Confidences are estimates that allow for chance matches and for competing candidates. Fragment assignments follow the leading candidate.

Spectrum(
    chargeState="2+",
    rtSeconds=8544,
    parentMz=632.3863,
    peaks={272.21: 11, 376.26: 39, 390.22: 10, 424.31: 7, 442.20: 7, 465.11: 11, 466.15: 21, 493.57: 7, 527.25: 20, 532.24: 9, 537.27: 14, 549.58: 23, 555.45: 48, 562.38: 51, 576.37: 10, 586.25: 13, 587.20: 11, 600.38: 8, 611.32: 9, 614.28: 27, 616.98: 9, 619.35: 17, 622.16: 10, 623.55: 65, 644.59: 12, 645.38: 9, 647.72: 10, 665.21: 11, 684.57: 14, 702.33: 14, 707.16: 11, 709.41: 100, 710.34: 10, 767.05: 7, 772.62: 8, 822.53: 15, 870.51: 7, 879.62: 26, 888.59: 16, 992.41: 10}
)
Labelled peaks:
ion	m/z
y1	376.26
y2	562.38
y3	709.41
y4	822.53
y5	879.62
b3	272.21
b5	442.20
b6	555.45
b7	702.33
b8	888.59
b5-H2O	424.31
b6-H2O	537.27
b8-H2O	870.51
precursor-H2O++	623.55
y3 M+1	710.34
Best hit: TGLLGIFWK[+229.1629] - 0.99
Molecular formula: C60[13C]4H99N12[15N]O13 | Intensity explained: 58% | Cleavages seen: 6 of 8 | Protein: Protein kish-A (TMEM167A, Q8TBQ9) | Location: 37-45 | Taxon: Homo sapiens | Observed mass: 1262.758 Da | Order not fixed by the main ion series: T1-L3

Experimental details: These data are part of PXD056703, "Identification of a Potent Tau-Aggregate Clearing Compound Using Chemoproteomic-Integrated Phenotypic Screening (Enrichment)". Organism of origin: Homo sapiens. Digestion protease: trypsin. Peptides were fragmented with CID and the spectra were recorded on Orbitrap Fusion Lumos. Low-resolution MS/MS; allow 0.5 m/z on fragment masses.